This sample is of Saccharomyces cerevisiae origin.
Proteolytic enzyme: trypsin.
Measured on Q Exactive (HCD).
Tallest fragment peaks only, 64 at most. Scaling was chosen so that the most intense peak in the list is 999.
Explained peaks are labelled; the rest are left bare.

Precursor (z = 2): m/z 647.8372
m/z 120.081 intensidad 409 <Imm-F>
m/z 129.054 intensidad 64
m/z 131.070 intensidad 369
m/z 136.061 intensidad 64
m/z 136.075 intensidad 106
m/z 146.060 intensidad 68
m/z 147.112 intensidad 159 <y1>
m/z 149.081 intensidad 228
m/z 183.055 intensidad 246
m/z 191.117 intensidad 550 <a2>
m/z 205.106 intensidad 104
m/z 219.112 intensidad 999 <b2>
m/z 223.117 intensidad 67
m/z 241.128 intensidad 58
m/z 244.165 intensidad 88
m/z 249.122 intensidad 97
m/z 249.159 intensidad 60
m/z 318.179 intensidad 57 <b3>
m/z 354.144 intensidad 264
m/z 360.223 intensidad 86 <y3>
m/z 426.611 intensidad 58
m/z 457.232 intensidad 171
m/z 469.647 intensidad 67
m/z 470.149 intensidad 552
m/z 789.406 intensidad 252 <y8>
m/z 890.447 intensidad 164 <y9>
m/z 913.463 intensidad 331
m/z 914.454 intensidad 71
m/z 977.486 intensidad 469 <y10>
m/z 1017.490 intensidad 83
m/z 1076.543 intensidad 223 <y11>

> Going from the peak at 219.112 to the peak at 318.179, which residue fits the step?
The gap is 99.067, which matches valine (V), residue mass 99.068.

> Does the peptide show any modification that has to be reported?
None.

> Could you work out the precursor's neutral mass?
With 1.00728 as the proton mass, (m/z − 1.00728) × 2 = 1293.660 Da.

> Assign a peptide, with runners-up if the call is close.
AFVSTGDGTVNVK
Confidence: very strong, 99%

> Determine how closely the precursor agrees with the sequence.
The calculated value is m/z 647.8355, and the resulting error is +2.6 ppm.

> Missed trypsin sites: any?
No.

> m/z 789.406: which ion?
That peak, m/z 789.406, is y8: the last 8 residues (GDGTVNVK), charge 1+.

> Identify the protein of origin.
Mitochondrial escape protein 2 (YME2, P32843), residues 492 to 504.